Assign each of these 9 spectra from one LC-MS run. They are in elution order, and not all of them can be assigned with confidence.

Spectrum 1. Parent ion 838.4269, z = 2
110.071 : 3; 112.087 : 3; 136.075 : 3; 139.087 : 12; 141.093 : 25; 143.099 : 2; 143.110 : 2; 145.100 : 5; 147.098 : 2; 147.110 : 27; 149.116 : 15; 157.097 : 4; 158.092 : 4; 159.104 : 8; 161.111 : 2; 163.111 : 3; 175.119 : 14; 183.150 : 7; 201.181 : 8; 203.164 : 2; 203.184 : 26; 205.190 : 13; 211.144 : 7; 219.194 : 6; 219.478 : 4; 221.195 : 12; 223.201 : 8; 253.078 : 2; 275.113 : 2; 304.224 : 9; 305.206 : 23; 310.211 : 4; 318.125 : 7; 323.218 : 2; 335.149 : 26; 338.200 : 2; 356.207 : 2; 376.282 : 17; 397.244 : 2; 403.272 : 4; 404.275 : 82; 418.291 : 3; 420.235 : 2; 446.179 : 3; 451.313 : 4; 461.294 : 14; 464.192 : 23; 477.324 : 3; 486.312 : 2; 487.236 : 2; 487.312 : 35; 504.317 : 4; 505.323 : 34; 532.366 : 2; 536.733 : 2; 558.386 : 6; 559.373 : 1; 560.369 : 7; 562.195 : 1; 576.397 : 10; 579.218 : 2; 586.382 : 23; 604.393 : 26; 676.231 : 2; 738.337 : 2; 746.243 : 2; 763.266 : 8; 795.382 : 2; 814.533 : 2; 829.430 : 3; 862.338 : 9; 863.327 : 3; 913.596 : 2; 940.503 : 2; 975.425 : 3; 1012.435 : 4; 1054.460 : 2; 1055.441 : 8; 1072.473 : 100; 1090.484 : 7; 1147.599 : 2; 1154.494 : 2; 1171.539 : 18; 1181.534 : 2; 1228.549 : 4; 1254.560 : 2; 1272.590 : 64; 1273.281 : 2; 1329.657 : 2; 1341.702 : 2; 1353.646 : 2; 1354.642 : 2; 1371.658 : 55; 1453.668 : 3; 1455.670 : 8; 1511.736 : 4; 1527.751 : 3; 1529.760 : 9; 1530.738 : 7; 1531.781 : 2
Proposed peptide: [iTRAQ8plex]-VTVPIVSD[Dehydrated]DEC[Carbamidomethyl]R (65%); or [iTRAQ8plex]-VTVPIVS[Dehydrated]DDEC[Carbamidomethyl]R (25%)
Ions assigned (first sequence):
1072.473  y9
404.275  b1
1272.590  y11
487.312  b2-H2O
505.323  b2
335.149  y2
604.393  b3
586.382  b3-H2O
464.192  y3
1171.539  y10
376.282  a1
175.119  y1
576.397  a3
862.338  y7
763.266  y6
1055.441  y9-NH3
211.144  internal PI
318.125  y2-NH3
183.150  internal PI-CO
310.211  internal VPI
158.092  y1-NH3
112.087  R-NH3 immonium
975.425  y8
477.324  a2
829.430  prec-H2O++
446.179  y3-H2O
579.218  y4
814.533  b5
1054.460  y9-H2O
676.231  y5
913.596  b6
1341.702  b10
536.733  y9++
746.243  y6-NH3
1154.494  y10-NH3
397.244  internal PIVS
1254.560  y11-H2O
562.195  y4-NH3

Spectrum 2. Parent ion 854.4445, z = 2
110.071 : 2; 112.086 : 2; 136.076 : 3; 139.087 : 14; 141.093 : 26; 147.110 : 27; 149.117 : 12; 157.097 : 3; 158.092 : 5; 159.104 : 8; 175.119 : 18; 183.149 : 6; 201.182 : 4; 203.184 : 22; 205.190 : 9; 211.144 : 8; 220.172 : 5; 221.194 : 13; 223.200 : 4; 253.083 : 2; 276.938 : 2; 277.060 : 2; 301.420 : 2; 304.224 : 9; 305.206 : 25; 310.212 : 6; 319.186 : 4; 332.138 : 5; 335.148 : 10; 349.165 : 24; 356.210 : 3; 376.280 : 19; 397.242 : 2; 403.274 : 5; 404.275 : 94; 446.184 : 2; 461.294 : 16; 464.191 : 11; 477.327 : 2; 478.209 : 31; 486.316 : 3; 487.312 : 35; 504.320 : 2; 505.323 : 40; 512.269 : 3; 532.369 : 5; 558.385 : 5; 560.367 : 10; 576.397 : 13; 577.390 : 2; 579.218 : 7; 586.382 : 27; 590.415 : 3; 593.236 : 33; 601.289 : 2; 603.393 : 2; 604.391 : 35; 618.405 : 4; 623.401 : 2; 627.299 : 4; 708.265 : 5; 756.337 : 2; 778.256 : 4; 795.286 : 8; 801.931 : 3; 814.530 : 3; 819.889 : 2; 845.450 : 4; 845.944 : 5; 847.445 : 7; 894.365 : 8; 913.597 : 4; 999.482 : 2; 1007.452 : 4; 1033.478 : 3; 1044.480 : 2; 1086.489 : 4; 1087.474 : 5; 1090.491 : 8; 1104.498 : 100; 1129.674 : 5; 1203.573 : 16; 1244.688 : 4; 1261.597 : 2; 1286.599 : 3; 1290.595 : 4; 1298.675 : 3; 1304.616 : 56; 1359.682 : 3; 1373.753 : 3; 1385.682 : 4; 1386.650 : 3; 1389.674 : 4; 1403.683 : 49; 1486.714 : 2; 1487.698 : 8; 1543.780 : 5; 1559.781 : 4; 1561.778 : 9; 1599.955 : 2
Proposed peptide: not identified

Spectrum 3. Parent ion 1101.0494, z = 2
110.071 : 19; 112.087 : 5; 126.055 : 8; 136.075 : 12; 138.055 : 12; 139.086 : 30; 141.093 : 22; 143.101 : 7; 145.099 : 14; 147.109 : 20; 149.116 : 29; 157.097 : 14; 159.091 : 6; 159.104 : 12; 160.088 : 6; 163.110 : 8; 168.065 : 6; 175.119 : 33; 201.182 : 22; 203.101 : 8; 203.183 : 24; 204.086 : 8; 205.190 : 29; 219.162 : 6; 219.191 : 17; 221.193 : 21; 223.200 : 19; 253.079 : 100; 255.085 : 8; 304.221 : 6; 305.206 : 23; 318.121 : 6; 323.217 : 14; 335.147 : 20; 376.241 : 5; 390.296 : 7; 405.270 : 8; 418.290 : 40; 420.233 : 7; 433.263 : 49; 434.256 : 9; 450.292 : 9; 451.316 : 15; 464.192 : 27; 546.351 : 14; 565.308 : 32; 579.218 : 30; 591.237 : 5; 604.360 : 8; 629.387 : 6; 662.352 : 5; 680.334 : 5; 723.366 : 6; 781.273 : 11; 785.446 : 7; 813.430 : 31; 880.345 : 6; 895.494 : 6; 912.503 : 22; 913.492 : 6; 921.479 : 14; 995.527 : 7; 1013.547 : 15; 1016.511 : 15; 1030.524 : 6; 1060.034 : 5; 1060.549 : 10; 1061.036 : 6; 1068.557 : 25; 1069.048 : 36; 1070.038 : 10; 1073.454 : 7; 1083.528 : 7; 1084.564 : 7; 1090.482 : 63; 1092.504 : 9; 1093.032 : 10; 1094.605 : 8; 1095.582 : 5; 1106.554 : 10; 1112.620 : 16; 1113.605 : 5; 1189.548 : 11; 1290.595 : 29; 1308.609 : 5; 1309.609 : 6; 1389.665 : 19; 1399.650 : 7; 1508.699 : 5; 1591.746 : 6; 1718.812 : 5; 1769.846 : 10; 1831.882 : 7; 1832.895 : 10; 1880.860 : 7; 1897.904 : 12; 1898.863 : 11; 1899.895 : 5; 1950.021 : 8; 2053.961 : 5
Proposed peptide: [iTRAQ8plex]-LQM[Oxidation]AQSDANQIN[Deamidated]NLYR isolated at M+1 (50%); or [iTRAQ8plex]-LQM[Oxidation]AQ[Deamidated]SDANQIN[Deamidated]NLYR (25%)
Ions assigned (first sequence):
418.290  b1
175.119  y1
565.308  y4
1290.595  y11-H2O
1389.665  b10-H2O
921.479  y7
546.351  b2
136.075  Y immonium
1106.554  y9
390.296  a1
629.387  b3-CH4SO
1309.609  y11 13C
680.334  y5
1718.812  y15-CH4SO
112.087  R-NH3 immonium
1308.609  y11

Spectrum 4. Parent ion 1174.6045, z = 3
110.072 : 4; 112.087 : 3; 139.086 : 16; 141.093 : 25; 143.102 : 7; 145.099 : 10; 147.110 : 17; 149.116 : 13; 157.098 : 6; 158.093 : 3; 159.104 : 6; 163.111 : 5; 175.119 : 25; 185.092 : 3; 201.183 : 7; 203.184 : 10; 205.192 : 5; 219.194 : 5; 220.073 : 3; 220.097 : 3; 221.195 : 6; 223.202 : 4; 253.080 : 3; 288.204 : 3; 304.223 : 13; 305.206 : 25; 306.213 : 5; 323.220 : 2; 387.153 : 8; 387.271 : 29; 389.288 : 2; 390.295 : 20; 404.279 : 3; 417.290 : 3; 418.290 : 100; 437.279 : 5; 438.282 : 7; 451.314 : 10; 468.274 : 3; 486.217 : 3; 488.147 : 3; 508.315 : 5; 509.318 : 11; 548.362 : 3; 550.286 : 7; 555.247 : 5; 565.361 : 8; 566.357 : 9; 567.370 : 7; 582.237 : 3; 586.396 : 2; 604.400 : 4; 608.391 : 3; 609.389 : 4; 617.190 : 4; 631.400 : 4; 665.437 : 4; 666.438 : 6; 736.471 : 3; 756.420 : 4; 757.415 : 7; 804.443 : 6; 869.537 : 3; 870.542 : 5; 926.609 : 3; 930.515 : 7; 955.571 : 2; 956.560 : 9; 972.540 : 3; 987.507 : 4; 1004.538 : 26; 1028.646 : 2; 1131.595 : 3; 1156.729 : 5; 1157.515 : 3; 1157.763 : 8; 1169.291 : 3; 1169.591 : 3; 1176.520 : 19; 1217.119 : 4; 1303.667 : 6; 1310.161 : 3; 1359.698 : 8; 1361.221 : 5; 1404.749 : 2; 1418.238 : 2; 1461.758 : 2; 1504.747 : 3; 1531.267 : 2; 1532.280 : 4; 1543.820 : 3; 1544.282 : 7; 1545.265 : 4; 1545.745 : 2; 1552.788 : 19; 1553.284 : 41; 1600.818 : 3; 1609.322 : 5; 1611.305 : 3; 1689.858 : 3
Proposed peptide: [iTRAQ8plex]-LPSSDVSVGTTVTP[Oxidation]TGWGRPSDSASGISDVLR (20%); or [iTRAQ8plex]-LPSSDVSVGTTVTPTGW[Oxidation]GRPSDSASGISDVLR (10%)
Ions assigned (first sequence):
418.290  b1
1553.284  y31++ 13C
387.271  y3
1004.538  y10
175.119  y1
390.295  a1
1552.788  y31++
387.153  internal PSSD
1359.698  y27++
1303.667  y13
804.443  b5
1609.322  b30-NH3++
1217.119  y24++
987.507  y19++
1310.161  y26++
112.087  R-NH3 immonium
158.093  y1-NH3
288.204  y2
972.540  b7-H2O

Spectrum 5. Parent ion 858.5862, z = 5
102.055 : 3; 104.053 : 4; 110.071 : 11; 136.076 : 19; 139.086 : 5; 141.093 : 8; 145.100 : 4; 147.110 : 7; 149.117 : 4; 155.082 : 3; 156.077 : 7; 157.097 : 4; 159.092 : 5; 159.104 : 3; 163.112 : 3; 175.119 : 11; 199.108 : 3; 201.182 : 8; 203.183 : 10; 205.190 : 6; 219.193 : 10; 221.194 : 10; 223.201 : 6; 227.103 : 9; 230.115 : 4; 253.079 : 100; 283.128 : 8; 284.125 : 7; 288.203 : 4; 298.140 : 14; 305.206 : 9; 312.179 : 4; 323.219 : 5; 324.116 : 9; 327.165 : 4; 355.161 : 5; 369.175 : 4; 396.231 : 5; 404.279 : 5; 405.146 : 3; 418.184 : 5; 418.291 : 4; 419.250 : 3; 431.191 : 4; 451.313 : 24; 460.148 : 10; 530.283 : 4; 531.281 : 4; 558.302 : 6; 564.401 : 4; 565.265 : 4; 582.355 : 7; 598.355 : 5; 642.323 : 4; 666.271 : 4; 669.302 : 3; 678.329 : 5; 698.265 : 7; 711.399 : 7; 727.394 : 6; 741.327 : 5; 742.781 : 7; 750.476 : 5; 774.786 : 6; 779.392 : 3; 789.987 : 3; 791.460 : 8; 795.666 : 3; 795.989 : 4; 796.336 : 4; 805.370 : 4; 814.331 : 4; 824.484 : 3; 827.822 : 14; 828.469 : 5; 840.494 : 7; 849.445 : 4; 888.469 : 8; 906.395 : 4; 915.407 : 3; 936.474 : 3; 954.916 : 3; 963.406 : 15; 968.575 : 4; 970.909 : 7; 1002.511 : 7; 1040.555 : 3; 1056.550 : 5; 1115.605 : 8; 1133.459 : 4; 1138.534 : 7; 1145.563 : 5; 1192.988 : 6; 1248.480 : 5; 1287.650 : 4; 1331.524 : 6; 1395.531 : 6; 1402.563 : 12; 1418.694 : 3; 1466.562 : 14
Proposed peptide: [iTRAQ8plex]-NWGHHWN[Deamidated]EN[Deamidated]GASDNPC[Carbamidomethyl]SDIYAGPEAFSEIEM[Oxidation]K[iTRAQ8plex] (65%); or [iTRAQ8plex]-NWGHHWN[Deamidated]EN[Deamidated]GASDNPC[Carbamidomethyl]SDIYAGP[Oxidation]EAFSEIEMK[iTRAQ8plex] (15%)
Ions assigned (first sequence):
451.313  y1
136.076  Y immonium
963.406  b14++
110.071  H immonium
840.494  y4
727.394  y3
1192.988  b18++
159.092  W immonium
1056.550  y6
741.327  b9++
598.355  y2
805.370  b11++
104.053  M immonium
906.395  b13++
779.392  y11++
419.250  b1
102.055  E immonium
795.666  b18+++
936.474  b5

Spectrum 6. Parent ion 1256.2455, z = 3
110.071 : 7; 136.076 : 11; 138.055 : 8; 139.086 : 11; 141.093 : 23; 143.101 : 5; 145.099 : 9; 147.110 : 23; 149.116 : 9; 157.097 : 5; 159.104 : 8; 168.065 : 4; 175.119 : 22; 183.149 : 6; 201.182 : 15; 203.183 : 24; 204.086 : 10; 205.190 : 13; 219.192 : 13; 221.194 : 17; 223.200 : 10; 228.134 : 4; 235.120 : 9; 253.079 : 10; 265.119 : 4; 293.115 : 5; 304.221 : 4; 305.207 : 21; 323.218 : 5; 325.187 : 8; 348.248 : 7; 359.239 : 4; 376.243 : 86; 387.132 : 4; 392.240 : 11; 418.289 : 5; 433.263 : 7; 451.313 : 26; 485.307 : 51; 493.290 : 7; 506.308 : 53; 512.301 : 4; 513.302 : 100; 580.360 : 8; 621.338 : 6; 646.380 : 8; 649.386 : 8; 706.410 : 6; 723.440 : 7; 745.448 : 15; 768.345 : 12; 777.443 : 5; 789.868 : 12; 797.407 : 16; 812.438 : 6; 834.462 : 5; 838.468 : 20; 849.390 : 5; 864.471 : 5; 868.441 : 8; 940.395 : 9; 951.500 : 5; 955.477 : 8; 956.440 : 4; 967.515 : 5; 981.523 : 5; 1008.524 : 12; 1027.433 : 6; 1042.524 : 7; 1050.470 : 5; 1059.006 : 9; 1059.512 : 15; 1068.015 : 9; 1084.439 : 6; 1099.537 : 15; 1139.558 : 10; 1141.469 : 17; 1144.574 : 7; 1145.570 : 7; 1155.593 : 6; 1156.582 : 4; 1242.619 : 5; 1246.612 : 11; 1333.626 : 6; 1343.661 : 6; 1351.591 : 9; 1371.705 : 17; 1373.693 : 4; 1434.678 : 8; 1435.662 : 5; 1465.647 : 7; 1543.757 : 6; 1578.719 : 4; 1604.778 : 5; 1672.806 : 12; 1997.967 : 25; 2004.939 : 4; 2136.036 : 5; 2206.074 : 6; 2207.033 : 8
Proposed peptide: [iTRAQ8plex]-STC[Carbamidomethyl]N[Deamidated]GDSGGPLNLNGM[Oxidation]TYGITSFGSSAGC[Carbamidomethyl]EK[iTRAQ8plex] isolated at M+2 (90%)
Modified residues: an iTRAQ 8-plex tag on the N-terminus, carbamidomethylation on C3, deamidation on N4, oxidation on M16, carbamidomethylation on C29 and an iTRAQ 8-plex tag on K31
Calculated mass: 3763.7225 Da
Matched intensity: 19%
Ions assigned:
451.313  y1
1141.469  b9
797.407  y4
1099.537  y8
768.345  b4
1246.612  y9
136.076  Y immonium
392.240  b1
940.395  b6
1351.591  b11
1434.678  y11
868.441  y5
955.477  y6
580.360  y2
1042.524  y7
493.290  b2
1465.647  b12
1084.439  b8
1333.626  y10
1027.433  b7
1604.778  y13
1578.719  b13

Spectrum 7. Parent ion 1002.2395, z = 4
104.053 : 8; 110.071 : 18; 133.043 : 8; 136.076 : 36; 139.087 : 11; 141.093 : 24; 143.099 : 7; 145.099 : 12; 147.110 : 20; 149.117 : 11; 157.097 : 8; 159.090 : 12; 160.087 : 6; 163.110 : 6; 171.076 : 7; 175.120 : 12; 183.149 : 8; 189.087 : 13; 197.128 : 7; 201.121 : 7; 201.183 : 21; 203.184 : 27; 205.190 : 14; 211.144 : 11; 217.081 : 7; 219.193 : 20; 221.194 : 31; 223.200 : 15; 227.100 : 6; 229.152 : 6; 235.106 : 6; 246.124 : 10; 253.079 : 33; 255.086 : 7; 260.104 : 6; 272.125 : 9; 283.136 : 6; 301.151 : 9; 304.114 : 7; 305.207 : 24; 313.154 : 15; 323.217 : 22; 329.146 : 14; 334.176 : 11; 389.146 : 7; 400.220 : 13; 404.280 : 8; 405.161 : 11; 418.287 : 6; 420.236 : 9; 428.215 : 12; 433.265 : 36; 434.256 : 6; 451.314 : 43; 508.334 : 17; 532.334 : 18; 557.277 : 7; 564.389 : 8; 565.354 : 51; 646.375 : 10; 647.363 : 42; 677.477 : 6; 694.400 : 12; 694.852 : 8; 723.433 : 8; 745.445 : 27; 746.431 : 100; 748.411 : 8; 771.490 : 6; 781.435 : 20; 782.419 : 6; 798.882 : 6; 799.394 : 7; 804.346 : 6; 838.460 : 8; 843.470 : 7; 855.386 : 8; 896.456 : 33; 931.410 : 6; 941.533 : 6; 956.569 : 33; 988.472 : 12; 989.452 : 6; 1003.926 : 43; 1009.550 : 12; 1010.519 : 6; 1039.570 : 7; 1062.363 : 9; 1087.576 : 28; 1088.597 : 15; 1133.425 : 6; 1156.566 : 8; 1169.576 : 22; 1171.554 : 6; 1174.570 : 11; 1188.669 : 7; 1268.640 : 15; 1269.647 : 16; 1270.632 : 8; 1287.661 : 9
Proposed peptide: [iTRAQ8plex]-QVDVPIMTNDDC[Carbamidomethyl]N[Deamidated]AVYGIVGN[Deamidated]GVVC[Carbamidomethyl]IDSEGGK[iTRAQ8plex] (25%); or [iTRAQ8plex]-QVDVPIMTN[Deamidated]DDC[Carbamidomethyl]NAVYGIVGN[Deamidated]GVVC[Carbamidomethyl]IDSEGGK[iTRAQ8plex] (25%); or [iTRAQ8plex]-QVDVPIMTNDDC[Carbamidomethyl]NAVYGIVGN[Deamidated]GVVC[Carbamidomethyl]IDSEGGK[iTRAQ8plex] isolated at M+1 (20%); or [iTRAQ8plex]-QVDVPIMTNDDC[Carbamidomethyl]DAVYGIVGNGVVC[Carbamidomethyl]IDSEGGK[iTRAQ8plex] isolated at M+1 (15%)
Ions assigned (first sequence):
746.431  b4
565.354  y3
451.314  y1
647.363  b3
136.076  Y immonium
433.265  b1
896.456  y6
956.569  b6
1169.576  y8
781.435  y5
532.334  b2
508.334  y2
1269.647  y9 13C
1268.640  y9
329.146  internal VGN[Deamidated]G
694.400  y4
1009.550  y7
334.176  internal AVY
272.125  internal VGN[Deamidated]
104.053  M immonium
133.043  C(cam) immonium
389.146  internal C[Carbamidomethyl]ID
1188.669  b8
843.470  b5
798.882  y13++

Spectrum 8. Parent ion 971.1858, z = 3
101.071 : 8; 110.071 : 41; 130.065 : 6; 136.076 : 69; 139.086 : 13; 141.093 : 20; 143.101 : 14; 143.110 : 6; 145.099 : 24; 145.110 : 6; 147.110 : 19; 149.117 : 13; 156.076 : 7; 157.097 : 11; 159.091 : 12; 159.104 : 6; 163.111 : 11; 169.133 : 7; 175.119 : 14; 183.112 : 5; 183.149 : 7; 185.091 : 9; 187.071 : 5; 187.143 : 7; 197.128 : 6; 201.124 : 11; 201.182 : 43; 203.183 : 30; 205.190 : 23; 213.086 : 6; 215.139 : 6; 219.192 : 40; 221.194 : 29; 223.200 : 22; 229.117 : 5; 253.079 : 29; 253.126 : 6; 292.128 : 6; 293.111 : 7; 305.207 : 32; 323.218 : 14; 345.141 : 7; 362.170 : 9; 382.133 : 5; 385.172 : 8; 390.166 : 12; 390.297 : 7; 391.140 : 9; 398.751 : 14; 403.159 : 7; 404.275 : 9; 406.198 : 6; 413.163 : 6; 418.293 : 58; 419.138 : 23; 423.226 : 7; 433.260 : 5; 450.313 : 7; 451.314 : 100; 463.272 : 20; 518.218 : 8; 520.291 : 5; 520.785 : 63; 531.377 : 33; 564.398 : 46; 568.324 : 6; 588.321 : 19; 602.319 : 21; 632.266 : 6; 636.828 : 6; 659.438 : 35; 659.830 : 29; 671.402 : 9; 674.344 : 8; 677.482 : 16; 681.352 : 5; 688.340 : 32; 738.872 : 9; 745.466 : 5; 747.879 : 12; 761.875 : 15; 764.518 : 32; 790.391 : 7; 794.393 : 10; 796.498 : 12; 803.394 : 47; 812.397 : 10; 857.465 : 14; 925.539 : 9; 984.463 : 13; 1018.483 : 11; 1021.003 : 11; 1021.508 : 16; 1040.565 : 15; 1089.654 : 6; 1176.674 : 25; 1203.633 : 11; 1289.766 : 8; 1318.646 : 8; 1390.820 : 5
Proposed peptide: [iTRAQ8plex]-IIQHEDYNGFTISN[Ammonia-loss]DISLLK[iTRAQ8plex] (35%); or [iTRAQ8plex]-IIQHEDYNGFTLSN[Ammonia-loss]DISLLK[iTRAQ8plex] (35%)
Ions assigned (first sequence):
451.314  y1
136.076  Y immonium
520.785  b6++
418.293  b1
803.394  b11-NH3++
564.398  y2
110.071  H immonium
659.438  b3
531.377  b2
764.518  y4
1176.674  y8
602.319  b7++
463.272  b5++
677.482  y3
1040.565  b6
398.751  b4++
796.498  b4
1203.633  b7
201.124  internal IS
925.539  b5
1289.766  y9
101.071  Q immonium
187.143  internal TI-CO
390.297  a1
1089.654  y7
215.139  internal TI
413.163  internal ISN[Ammonia-loss]D
197.128  internal TI-H2O
183.112  internal IS-H2O
1390.820  y10
382.133  internal HED
229.117  internal DI

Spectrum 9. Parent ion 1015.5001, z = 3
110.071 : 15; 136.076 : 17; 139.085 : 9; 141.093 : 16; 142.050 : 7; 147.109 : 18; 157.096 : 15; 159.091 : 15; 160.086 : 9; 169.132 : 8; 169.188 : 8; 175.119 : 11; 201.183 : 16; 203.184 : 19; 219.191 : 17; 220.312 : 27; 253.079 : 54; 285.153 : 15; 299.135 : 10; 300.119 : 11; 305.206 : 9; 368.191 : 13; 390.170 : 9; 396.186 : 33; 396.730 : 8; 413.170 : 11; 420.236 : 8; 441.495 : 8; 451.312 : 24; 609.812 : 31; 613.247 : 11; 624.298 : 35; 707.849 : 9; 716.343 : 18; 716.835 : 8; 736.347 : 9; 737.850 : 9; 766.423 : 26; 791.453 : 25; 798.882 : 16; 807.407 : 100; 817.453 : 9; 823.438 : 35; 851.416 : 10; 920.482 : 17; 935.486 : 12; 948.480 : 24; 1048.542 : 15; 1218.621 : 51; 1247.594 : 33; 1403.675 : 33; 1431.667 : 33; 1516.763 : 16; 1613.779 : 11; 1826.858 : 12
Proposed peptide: [iTRAQ8plex]-RGEP[Oxidation]GMP[Oxidation]GEP[Oxidation]APP[Oxidation]GQP[Oxidation]GPQGPP[Oxidation]GVAGPR (35%)
Ions assigned:
807.407  y17++
1218.621  y13
624.298  b9++
823.438  y9
396.186  internal PP[Oxidation]GQ
1431.667  b11
1247.594  b9
1403.675  y15
609.812  y13++
766.423  y8
948.480  b6
716.343  b11++
1516.763  y16
798.882  y17-NH3++
157.096  internal GV
1048.542  y11
285.153  internal GVAG
1826.858  b15
1613.779  y17
300.119  internal GEP[Oxidation]
175.119  y1
299.135  internal P[Oxidation]GQ
817.453  b5

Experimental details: Origin (species): Penaeus vannamei. Enzyme: trypsin. The instrument used was Q Exactive HF.